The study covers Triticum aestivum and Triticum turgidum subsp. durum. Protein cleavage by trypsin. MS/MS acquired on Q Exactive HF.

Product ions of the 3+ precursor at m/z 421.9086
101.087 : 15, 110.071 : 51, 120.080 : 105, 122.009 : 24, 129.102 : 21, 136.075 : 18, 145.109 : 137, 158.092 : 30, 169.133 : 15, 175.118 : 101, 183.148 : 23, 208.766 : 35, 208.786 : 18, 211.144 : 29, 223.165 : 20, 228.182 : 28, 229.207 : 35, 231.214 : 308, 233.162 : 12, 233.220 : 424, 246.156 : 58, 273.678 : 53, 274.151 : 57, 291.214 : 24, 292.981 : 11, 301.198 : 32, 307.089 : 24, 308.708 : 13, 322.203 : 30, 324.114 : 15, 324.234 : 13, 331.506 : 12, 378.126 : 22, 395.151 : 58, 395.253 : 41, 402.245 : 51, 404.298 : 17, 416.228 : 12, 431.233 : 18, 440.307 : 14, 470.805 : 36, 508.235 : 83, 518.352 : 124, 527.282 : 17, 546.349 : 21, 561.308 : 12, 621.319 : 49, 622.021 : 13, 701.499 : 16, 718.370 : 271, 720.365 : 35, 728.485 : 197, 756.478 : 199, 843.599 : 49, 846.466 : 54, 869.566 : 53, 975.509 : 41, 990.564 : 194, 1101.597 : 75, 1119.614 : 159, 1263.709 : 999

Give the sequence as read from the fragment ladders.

Given a precursor m/z of 421.9086 and a charge of 3+, the neutral mass equals 1262.704 Da.

y-ion ladder, read starting at the C-terminus, from H2O plus a proton (19.018):
y1 175.118: +156.100 = R
y2 324.114: +148.996 = C(+45.99)
y3 395.151: +71.037 = A
y4 508.235: +113.084 = L/I
y5 621.319: +113.084 = L/I
y6 718.370: +97.051 = P
y7 990.564: +272.194 = K(+144.10)
Step from the final y ion to the whole peptide (MH+): 273.15 = E with the terminal +144.10

b ions, from the N-terminus, starting at a proton (1.007):
b1 274.151: +273.144 = E with the terminal +144.10
b2 546.349: +272.198 = K(+144.10)
b4 756.478: +210.129 = a mass that would fit L/I + P
b5 869.566: +113.088 = L/I
Mass difference, last b ion to MH+ minus H2O: 376.13 = an open gap

Answer: the peptide is [iTRAQ4plex]-EK[iTRAQ4plex]PLLAC[Methylthio]R, with calculated mass 1262.708 Da. Telling L from I takes more than these masses.

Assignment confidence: 99%
Peak assignments:
- y1, 175.12
- y2, 324.11
- y3, 395.15
- y4, 508.24
- y5, 621.32
- y6, 718.37
- y7, 990.56
- b1, 274.15
- b2, 546.35
- b2^2+, 273.68
- b3^2+, 322.20
- b4, 756.48
- b5, 869.57
- b6^2+, 470.81
- y1-17, 158.09
- y2-17, 307.09
- y3-17, 378.13
- a1, 246.16
- a2, 518.35
- a4, 728.49
- prec-17^3+, 416.23
- prec, 1263.71
- intact tag, 145.11